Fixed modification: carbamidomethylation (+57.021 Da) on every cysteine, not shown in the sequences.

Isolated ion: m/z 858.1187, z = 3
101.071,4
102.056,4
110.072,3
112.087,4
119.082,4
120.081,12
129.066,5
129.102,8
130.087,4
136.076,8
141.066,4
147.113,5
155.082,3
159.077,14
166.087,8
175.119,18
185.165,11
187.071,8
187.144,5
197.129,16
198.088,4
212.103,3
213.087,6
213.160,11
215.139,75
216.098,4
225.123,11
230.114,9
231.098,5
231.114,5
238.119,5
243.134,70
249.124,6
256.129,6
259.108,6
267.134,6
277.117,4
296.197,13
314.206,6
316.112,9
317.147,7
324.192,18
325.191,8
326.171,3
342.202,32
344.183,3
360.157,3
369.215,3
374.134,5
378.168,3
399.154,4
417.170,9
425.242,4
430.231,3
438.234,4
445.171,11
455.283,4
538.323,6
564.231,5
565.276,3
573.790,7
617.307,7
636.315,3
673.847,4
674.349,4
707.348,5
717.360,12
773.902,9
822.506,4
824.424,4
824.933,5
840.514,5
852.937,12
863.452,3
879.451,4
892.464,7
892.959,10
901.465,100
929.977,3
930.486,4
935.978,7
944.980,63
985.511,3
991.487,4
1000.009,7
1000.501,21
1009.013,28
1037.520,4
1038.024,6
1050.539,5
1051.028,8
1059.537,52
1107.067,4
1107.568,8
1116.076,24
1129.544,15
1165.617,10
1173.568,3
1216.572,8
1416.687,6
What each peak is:
- 175.119: y1 +R
- 636.315: y5
- 707.348: y6 +A
- 863.452: y7 +R
- 573.790: y10²⁺ +PGE
- 617.307: y11²⁺ +S
- 673.847: y12²⁺ +L
- 717.360: y13²⁺ +S
- 773.902: y14²⁺ +L
- 824.424: y15²⁺ +T
- 852.937: y16²⁺ +G
- 901.465: y17²⁺ +P
- 944.980: y18²⁺ +S
- 1009.013: y19²⁺ +Q
- 1059.537: y20²⁺ +T
- 1116.076: y21²⁺ +L
- 1165.617: y22²⁺ +V
- 243.134: b2 +EI
- 342.202: b3 +V
- 455.283: b4 +L
- 1129.544: y10-NH3
- 565.276: y10-NH3²⁺
- 1216.572: y11-NH3
- 1416.687: y13-NH3
- 892.464: y17-H2O²⁺
- 892.959: y17-NH3²⁺
- 935.978: y18-H2O²⁺
- 1000.009: y19-H2O²⁺
- 1000.501: y19-NH3²⁺
- 1050.539: y20-H2O²⁺
- 1051.028: y20-NH3²⁺
- 1107.067: y21-H2O²⁺
- 1107.568: y21-NH3²⁺
- 225.123: b2-H2O
- 324.192: b3-H2O
- 538.323: b5-H2O
- 102.056: a1
- 215.139: a2
- 314.206: a3
- 141.066: int. GT-H2O
- 155.082: int. PG
- 159.077: int. GT
- 185.165: int. IV-CO
- 187.071: int. GE
- 198.088: int. QS-H2O
- 212.103: int. TQ-H2O
- 213.160: int. IV
- 216.098: int. QS
- 230.114: int. TQ
- 238.119: int. PGT-H2O
- 256.129: int. PGT
- 317.147: int. TQS
- 369.215: int. PGTL
- 430.231: int. LTQS
- 101.071: immonium Q
- 112.087: immonium R-NH3
- 674.349: y12²⁺ iso1
- 824.933: y15²⁺ iso1
Assignment: EIVLTQSPGTLSLSPGERATLSCR (confidence 99%)
PTMs: only the fixed ones
Mass error: +0.6 ppm
Share of listed intensity explained: 77%
Protein: Immunoglobulin kappa variable 3-20 (IGKV3-20, P01619)
Measured neutral mass: 2571.334 Da

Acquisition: This sample is of Homo sapiens origin. Experimental condition: material: peripheral blood mononuclear cell culture supernatant; treatment: untreated control; extract: secreted proteins; method: Q Exactive shotgun proteomics. Fragmentation was done with HCD.